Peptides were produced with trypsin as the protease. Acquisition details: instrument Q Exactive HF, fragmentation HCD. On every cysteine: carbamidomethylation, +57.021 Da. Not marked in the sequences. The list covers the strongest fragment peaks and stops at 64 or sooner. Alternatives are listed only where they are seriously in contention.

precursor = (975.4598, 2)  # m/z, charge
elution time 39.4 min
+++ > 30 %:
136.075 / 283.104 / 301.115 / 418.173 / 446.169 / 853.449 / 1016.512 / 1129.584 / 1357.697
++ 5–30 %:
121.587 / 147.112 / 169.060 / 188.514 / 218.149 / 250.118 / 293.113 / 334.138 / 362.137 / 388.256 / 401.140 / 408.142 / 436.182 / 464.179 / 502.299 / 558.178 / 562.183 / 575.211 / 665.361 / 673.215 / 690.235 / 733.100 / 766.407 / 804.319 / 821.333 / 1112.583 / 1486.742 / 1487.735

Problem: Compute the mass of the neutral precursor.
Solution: 1948.905 Da; that is (m/z − 1.00728) times 2.

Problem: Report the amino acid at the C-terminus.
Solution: The residue is lysine (K).

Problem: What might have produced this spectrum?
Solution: EGNYEDIIYSTYNGIAK
Confidence in the match: 0.99

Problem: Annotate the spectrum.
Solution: y1 +K (147.112), y2 +A (218.149), y4 +GI (388.256), y5 +N (502.299), y6 +Y (665.361), y7 +T (766.407), y8 +S (853.449), y9 +Y (1016.512), y10 +I (1129.584), y12 +DI (1357.697), y13 +E (1486.742), b3 +EGN (301.115), b4 +Y (464.179), b7 +EDI (821.333), b2-H2O (169.060), b3-H2O (283.104), b4-H2O (446.169), b5-H2O (575.211), b6-H2O (690.235), a4 (436.182), int YE (293.113), int YED (408.142), immonium Y (136.075), y13 13C (1487.735)

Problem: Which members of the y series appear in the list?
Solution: y1, y2, y4, y5, y6, y7, y8, y9, y10, y12 and y13.